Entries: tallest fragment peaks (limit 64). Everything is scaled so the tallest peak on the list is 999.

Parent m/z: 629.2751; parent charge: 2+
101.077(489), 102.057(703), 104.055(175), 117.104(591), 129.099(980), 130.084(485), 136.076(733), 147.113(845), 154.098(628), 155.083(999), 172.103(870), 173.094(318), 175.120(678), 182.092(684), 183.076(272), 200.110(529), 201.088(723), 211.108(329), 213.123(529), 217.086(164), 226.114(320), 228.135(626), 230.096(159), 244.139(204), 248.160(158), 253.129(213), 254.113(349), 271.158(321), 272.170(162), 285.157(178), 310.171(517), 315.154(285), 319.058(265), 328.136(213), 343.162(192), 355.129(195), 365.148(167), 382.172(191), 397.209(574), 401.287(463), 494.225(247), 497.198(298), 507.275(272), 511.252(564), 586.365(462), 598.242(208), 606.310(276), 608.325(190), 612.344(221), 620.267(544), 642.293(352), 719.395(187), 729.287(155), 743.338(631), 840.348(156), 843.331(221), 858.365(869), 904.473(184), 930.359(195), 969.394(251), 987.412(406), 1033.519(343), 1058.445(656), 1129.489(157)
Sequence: QAAEDTMNSYK
How sure: 0.99
Modifications: none
Elemental formula: C51H80N14O21S
Backbone bonds with an ion: 9 of 10
Precursor neutral mass: 1256.536 Da
Fragment ions:
101.077(489) unassigned, 102.057(703) imm(E), 104.055(175) imm(M), 117.104(591) unassigned, 129.099(980) unassigned, 130.084(485) y1-NH3, 136.076(733) imm(Y), 147.113(845) y1, 154.098(628) unassigned, 155.083(999) unassigned, 172.103(870) unassigned, 173.094(318) AE-CO internal, 175.120(678) unassigned, 182.092(684) b2-H2O, 183.076(272) b2-NH3, 200.110(529) unassigned, 201.088(723) AE internal, 211.108(329) unassigned, 213.123(529) unassigned, 217.086(164) unassigned, 226.114(320) unassigned, 228.135(626) unassigned, 230.096(159) unassigned, 244.139(204) unassigned, 248.160(158) unassigned, 253.129(213) b3-H2O, 254.113(349) b3-NH3, 271.158(321) unassigned, 272.170(162) unassigned, 285.157(178) unassigned, 310.171(517) unassigned, 315.154(285) unassigned, 319.058(265) unassigned, 328.136(213) unassigned, 343.162(192) unassigned, 355.129(195) unassigned, 365.148(167) NSY internal, 382.172(191) b4-H2O, 397.209(574) y3, 401.287(463) unassigned, 494.225(247) y4-NH3, 497.198(298) b5-H2O, 507.275(272) unassigned, 511.252(564) y4, 586.365(462) unassigned, 598.242(208) b6-H2O, 606.310(276) unassigned, 608.325(190) unassigned, 612.344(221) unassigned, 620.267(544) precursor-H2O++, 642.293(352) y5, 719.395(187) unassigned, 729.287(155) b7-H2O, 743.338(631) y6, 840.348(156) y7-H2O, 843.331(221) b8-H2O, 858.365(869) y7, 904.473(184) unassigned, 930.359(195) b9-H2O, 969.394(251) y8-H2O, 987.412(406) y8, 1033.519(343) unassigned, 1058.445(656) y9, 1129.489(157) y10

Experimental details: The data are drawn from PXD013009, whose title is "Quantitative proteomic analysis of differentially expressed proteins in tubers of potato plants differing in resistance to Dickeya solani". organism=Solanum tuberosum. Recorded for this sample: material: tuber tissue. For digestion, trypsin was used. The instrument in this experiment was Q Exactive.